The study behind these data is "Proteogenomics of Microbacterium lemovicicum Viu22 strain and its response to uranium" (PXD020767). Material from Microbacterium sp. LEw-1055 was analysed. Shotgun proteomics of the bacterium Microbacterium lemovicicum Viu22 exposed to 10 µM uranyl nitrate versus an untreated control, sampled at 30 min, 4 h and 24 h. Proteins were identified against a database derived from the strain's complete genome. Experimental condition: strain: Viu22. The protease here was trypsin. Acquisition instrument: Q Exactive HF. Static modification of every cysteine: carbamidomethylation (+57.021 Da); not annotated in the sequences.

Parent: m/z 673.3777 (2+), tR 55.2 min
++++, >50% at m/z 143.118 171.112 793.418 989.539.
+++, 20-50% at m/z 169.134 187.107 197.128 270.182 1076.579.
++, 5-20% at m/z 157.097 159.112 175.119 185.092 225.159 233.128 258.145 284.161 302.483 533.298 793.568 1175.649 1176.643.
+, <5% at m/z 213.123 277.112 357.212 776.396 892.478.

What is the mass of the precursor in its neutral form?
That works out to 1344.741 Da: (m/z − 1.00728) × 2.

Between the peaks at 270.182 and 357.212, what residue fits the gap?
The distance between the peaks is 87.030, which fits the residue mass of serine (S), 87.032.

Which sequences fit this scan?
#1 AVVSPVPYSTVAR, confident, 99%

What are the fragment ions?
y1 (175.119), y5 (533.298), y7 (793.418), y8 (892.478), y9 (989.539), y10 (1076.579), y11 (1175.649), b2 (171.112), b3 (270.182), b4 (357.212), y7-NH3 (776.396), a2 (143.118), internal-SP-CO (157.097), internal-VS-CO (159.112), internal-PV-CO (169.134), internal-SP (185.092), internal-VS (187.107), internal-PV (197.128), internal-VSP (284.161), y11 13C (1176.643)

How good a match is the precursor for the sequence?
Theory gives m/z 673.3774; the error is then +0.5 ppm.

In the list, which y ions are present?
y1, y5, y7, y8, y9, y10 and y11.

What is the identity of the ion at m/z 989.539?
The peak at m/z 989.539 is assigned to y9, which represents the last 9 residues (PVPYSTVAR), charge 1+.